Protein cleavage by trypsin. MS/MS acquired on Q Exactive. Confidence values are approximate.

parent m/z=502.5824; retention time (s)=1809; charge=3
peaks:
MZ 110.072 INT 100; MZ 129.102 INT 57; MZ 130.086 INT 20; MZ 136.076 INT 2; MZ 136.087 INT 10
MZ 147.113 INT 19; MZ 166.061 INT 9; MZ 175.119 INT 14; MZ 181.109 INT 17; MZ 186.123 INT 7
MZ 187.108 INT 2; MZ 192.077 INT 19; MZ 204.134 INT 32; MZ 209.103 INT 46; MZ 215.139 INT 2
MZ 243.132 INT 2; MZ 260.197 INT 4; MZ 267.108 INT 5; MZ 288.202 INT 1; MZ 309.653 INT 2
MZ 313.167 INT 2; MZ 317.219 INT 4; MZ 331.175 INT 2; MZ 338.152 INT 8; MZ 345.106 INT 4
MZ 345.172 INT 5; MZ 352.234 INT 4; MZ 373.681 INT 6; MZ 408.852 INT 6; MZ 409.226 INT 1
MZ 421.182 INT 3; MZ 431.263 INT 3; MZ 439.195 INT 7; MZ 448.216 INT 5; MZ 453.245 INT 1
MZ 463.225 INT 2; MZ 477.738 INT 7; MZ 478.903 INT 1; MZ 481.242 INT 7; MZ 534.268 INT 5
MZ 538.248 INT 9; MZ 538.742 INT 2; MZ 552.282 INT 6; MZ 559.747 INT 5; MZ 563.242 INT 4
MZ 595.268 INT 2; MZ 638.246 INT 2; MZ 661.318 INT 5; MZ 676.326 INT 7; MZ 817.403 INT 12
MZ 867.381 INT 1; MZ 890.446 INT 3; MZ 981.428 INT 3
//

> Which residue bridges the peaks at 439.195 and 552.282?
It works out to 113.087, which fits leucine or isoleucine (L/I) (residue mass 113.084).

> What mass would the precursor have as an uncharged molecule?
Using (m/z − 1.00728) × 3, the mass is 1504.725 Da.

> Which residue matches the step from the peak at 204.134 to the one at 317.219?
The peaks are 113.085 apart, matching leucine or isoleucine (L/I) with residue mass 113.084.

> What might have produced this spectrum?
{"AHETLHGVDDNIGK": "99%"}

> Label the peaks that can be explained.
H immonium 110.07, y_1-H2O 129.10, b_2 209.10, y_2 204.13, y_1-NH3 130.09, y_1 147.11, a_2 181.11, y_8 817.40, b_10^2 538.25, b_3 338.15, b_4 439.20, y_2-H2O 186.12, HETL internal 481.24, y_9^2 477.74, b_7^2 373.68, b_5 552.28, y_6 661.32, b_6^2 345.17, HE internal 267.11, DDN internal 345.11, y_3 317.22, b_4-H2O 421.18, y_4 431.26, y_2-NH3 187.11, TL internal 215.14, b_11^2 595.27, y_13^3 478.90